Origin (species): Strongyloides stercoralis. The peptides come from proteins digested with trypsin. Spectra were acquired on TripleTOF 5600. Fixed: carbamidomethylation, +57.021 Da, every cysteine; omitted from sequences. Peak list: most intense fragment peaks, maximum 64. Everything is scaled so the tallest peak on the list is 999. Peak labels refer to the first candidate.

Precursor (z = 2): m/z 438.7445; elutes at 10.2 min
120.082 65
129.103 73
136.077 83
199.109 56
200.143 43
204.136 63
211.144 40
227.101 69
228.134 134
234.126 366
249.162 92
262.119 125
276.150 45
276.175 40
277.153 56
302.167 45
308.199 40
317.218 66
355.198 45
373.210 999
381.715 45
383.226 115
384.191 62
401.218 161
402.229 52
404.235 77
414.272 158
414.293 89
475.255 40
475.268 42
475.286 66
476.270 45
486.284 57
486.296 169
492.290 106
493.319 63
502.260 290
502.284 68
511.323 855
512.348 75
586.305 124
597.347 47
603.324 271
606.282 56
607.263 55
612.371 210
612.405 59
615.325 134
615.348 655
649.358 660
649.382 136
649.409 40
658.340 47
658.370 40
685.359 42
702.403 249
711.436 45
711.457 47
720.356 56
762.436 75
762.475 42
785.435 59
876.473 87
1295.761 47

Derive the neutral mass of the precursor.
It comes to 875.474 Da, via (m/z − 1.00728) × 2.

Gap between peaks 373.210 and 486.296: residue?
For a gap of 113.086, the match is leucine or isoleucine (L/I), with residue mass 113.084.

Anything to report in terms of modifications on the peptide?
No modification to report.

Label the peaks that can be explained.
y1-H2O+	129.103
Y immonium	136.077
a3+	200.143
b3+	228.134
y3-H2O+	355.198
y3+	373.210
y4+	486.296
y5+	649.358
y6+	762.436

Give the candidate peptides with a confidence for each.
GGIYIPEK [confident, 99%]

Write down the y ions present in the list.
y3, y4, y5 and y6.

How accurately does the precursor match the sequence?
By calculation the m/z is 438.7449, which means an error of -0.9 ppm.